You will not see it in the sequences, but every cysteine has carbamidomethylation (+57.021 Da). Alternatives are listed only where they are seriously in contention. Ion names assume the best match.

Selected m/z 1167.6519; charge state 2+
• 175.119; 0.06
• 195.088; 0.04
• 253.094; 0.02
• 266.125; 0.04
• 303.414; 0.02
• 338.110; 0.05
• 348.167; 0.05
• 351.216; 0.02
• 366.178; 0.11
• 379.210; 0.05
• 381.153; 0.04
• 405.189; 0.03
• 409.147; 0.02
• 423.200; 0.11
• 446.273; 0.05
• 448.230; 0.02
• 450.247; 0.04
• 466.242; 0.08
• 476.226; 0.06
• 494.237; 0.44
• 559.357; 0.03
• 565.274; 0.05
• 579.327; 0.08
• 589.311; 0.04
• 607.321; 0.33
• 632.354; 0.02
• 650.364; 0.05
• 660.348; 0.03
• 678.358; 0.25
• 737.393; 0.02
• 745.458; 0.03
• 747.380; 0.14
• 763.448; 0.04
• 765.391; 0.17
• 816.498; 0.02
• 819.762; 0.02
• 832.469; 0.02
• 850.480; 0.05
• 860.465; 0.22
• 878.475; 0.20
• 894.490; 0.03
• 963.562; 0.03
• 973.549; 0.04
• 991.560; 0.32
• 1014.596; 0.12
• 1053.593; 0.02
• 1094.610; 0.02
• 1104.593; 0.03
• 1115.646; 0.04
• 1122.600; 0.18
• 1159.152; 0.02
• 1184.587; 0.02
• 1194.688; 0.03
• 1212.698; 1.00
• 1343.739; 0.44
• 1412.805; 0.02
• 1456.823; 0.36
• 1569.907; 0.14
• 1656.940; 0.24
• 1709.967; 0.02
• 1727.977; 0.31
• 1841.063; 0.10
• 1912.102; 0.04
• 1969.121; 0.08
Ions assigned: {"175.12": "y1 +R", "446.27": "y4 +GTL", "559.36": "y5 +I", "745.46": "y7 +SV", "816.50": "y8 +A", "1014.60": "y10 +PT", "1115.65": "y11 +T", "1212.70": "y12 +P", "1343.74": "y13 +M", "1456.82": "y14 +L", "1569.91": "y15 +L", "1656.94": "y16 +S", "1727.98": "y17 +A", "1841.06": "y18 +I", "1912.10": "y19 +A", "1969.12": "y20 +G", "1053.59": "y21++ +H", "366.18": "b3 +LDH", "423.20": "b4 +G", "494.24": "b5 +A", "607.32": "b6 +I", "678.36": "b7 +A", "765.39": "b8 +S", "878.48": "b9 +L", "991.56": "b10 +L", "1122.60": "b11 +M", "1194.69": "y12-H2O", "1709.97": "y17-H2O", "348.17": "b3-H2O", "405.19": "b4-H2O", "476.23": "b5-H2O", "589.31": "b6-H2O", "660.35": "b7-H2O", "747.38": "b8-H2O", "860.47": "b9-H2O", "973.55": "b10-H2O", "1104.59": "b11-H2O", "466.24": "a5", "579.33": "a6", "650.36": "a7", "737.39": "a8", "850.48": "a9", "963.56": "a10", "1094.61": "a11", "195.09": "internal HG", "253.09": "internal DH", "266.13": "internal HGA", "379.21": "internal HGAI", "381.15": "internal DHGA"}
Putative IDs:
  LDHGAIASLLMPTPTASVIGTLR, 0.99
Modifications: none
Elemental formula: C103H176N28O31S
Precursor error: +4.9 ppm
Matched intensity: 94%
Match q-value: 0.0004
Protein's organism: Candidatus Nitrospira
Precursor neutral mass: 2333.289 Da
Order taken from the database: L1-D2, P14-T15, S17-V18, G20-L22

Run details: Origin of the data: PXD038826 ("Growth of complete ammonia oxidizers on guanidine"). Taxon: Candidatus Nitrospira inopinata. Protease: trypsin. These are HCD spectra acquired on Q Exactive HF.